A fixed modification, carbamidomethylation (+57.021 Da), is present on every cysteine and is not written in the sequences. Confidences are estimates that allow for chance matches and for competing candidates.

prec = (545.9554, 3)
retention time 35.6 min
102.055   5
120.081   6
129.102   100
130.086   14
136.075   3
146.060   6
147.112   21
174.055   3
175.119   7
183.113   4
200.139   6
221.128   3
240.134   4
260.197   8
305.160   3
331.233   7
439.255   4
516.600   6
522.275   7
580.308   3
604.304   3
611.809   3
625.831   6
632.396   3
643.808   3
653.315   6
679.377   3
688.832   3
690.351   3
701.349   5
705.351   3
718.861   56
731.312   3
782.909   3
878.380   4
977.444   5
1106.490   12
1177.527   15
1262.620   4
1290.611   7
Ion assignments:
147.112	y1
260.197	y2
331.233	y3
625.831	y10++
690.351	y11++
718.861	y12++
782.909	y13++
522.275	y13+++
200.139	b2
653.315	b11++
688.832	b12++
129.102	y1-H2O
130.086	y1-NH3
183.113	b2-NH3
240.134	b3-NH3
120.081	b3-H2O++
102.055	Imm-E
Assignment: AKGELCRDFVEALK (prob. 0.99)
Mods: only the fixed ones
Elemental formula: C71H118N20O22S
Intensity explained: 70%
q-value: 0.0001
Protein: Probable D-lactate dehydrogenase, mitochondrial (LDHD, Q86WU2)
Residues: 23-36
Taxon: Homo sapiens
Measured neutral mass: 1634.844 Da

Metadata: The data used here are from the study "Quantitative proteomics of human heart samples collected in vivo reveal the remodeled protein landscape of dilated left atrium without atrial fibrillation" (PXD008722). Biological source: Homo sapiens. Sample details: material: right atrium biopsy; clinical group: mitral valve regurgitation; fraction: 3. Digestion of the proteins employed trypsin. How were the spectra acquired? On Q Exactive, using HCD.